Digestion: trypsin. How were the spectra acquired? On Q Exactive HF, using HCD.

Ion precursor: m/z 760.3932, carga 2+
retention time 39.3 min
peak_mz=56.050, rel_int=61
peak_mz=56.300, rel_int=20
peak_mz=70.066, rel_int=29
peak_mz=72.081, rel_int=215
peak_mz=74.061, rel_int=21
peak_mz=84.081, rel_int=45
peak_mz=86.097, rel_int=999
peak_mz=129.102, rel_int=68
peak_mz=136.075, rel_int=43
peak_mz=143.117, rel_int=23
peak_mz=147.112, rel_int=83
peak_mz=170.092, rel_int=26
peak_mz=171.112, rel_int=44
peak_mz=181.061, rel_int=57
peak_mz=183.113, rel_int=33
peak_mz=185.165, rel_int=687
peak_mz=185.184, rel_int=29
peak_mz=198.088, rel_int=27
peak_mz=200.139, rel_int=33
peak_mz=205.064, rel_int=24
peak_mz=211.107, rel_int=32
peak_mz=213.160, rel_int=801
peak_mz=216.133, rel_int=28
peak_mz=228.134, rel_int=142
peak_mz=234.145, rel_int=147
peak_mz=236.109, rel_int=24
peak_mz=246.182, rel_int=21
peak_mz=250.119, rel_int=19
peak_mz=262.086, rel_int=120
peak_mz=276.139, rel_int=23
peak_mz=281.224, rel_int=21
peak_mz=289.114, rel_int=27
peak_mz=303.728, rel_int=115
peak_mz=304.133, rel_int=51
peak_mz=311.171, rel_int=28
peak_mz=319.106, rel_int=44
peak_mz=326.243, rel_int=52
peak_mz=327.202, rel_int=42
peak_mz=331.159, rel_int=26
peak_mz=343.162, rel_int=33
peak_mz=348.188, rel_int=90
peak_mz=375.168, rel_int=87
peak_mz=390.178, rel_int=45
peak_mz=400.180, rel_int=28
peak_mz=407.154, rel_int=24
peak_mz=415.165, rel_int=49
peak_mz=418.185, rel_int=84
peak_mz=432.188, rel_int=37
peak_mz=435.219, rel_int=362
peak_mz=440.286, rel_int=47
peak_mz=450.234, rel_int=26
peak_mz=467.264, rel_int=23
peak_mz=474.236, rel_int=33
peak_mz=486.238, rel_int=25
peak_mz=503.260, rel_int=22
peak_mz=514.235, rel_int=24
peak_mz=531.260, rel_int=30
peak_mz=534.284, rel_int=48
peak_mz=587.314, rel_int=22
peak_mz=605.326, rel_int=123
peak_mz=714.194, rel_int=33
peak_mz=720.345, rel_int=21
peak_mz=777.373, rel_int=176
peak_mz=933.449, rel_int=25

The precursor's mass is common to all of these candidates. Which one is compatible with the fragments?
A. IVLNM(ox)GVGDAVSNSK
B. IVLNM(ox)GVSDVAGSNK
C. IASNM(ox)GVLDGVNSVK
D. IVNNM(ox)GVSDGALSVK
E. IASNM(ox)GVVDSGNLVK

Answer: A
Matching b and y ions: 13 for A, 8 for B, 2 for C, 4 for D and 2 for E.

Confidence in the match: very high, 99%
Fragment annotation: 72.081 is imm V, 84.081 is imm K-NH3, 86.097 is imm L/I, 129.102 is y1-H2O, 143.117 is internal AV-CO, 147.112 is y1, 171.112 is internal AV, 185.165 is a2, 200.139 is internal LN-CO, 205.064 is internal M(ox)G, 213.160 is b2, 216.133 is y2-H2O, 228.134 is internal LN, 234.145 is y2, 262.086 is internal NM(ox), 289.114 is internal SNS, 304.133 is internal M(ox)GV, 319.106 is internal NM(ox)G, 326.243 is b3, 327.202 is internal VLN, 331.159 is y3-NH3, 343.162 is internal VGDA, 348.188 is y3, 375.168 is internal LNM(ox), 432.188 is internal LNM(ox)G, 435.219 is y4, 440.286 is b4, 474.236 is internal VLNM(ox), 534.284 is y5, 587.314 is b5, 605.326 is y6, 720.345 is y7, 777.373 is y8, 933.449 is y10